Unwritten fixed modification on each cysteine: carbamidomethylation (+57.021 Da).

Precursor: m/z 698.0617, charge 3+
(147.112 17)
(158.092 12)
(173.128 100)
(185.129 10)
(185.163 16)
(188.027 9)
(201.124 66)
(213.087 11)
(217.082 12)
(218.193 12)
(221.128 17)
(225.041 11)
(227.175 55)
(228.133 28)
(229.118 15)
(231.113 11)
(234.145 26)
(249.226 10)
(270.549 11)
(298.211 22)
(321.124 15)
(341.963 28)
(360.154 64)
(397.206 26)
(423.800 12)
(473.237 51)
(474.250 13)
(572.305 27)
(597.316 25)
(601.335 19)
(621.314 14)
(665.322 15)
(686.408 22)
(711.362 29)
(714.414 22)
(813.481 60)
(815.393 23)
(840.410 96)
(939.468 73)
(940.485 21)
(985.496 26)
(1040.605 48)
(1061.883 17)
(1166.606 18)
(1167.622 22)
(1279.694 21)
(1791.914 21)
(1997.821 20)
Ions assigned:
147.112 → y1 +K
234.145 → y2 +S
397.206 → y3 +Y
597.316 → y5 +SL
711.362 → y6 +N
840.410 → y7 +E
939.468 → y8 +V
1166.606 → y11 +GGL
1279.694 → y12 +L
601.335 → b5
714.414 → b6 +I
813.481 → b7 +V
1040.605 → b10 +LGG
228.133 → int. LGG
360.154 → int. PDF
473.237 → int. IPDF
572.305 → int. PDFIV
Candidates:
#1 KIPDFIVLGGLVENSLYSK (confidence 99%)
Modified residues: none
Calculated monoisotopic mass: 2091.1616 Da
Error: +0.8 ppm
Bond coverage: 12 of 18
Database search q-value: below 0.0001
Precursor neutral mass: 2091.163 Da
Order not fixed by the main ion series: K1-F5, S15-L16

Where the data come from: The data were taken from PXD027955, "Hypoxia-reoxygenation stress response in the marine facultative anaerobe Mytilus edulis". This sample is of Mytilus edulis origin. Recorded for this sample: material: digestive gland mitochondria; extract: phosphoprotein enrichment; treatment: normoxic control. Enzyme: trypsin. Instrument of acquisition: Q Exactive.